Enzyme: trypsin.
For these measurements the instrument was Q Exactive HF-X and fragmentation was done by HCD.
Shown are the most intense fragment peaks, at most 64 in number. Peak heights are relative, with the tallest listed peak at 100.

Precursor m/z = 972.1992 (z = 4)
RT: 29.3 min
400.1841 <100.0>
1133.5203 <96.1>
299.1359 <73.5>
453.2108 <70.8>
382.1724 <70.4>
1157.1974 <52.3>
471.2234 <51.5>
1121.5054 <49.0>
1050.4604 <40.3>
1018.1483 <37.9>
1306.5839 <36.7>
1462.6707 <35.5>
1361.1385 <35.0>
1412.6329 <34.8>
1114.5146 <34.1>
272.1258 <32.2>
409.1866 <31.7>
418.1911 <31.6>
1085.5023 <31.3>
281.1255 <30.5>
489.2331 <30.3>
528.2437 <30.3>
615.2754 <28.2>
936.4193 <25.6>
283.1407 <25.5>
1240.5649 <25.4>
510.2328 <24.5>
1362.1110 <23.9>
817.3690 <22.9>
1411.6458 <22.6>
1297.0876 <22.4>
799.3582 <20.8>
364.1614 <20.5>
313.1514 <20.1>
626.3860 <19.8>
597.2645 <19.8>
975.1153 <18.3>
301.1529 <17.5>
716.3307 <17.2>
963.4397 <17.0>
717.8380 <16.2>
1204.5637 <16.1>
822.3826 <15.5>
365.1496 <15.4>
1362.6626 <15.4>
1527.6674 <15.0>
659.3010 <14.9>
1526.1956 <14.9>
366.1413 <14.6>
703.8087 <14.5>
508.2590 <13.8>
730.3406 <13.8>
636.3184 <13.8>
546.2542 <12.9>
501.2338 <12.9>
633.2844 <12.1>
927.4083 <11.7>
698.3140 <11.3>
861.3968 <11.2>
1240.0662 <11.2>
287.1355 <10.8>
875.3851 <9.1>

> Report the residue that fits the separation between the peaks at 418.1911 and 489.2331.
Observed difference: 71.0420. Matching residue: alanine (A). Residue mass: 71.0371.

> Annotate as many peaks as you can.
409.19 y3, 508.26 y4, 636.32 y5, 822.38 y7, 936.42 y8, 1050.46 y9, 1121.51 y10, 1306.58 y12, 717.84 y13++, 861.40 y16++, 1204.56 y22++, 1240.07 y23++, 1297.09 y24++, 1361.14 y26++, 1411.65 y27++, 975.12 y28+++, 1526.20 y30++, 418.19 b5, 489.23 b6, 546.25 b7, 633.28 b8, 963.44 b12, 1133.52 b25++, 299.14 b4-H2O, 400.18 b5-H2O, 471.22 b6-H2O, 528.24 b7-H2O, 615.28 b8-H2O, 716.33 b9-H2O, 817.37 b10-H2O, 1240.56 y23++ M+1

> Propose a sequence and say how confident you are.
  GASTTAGSTTGATTGANAVQSKDETADKNAANNGEQVM[Oxidation]SR, probability 0.99

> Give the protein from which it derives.
Knob-associated histidine-rich protein (PF3D7_0202000, Q9TY99), residues 596 to 635.

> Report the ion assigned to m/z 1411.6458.
m/z: 1411.6458 | Ion: y27++ | Description: the last 27 residues (TGANAVQSKDETADKNAANNGEQVMSR), charge 2+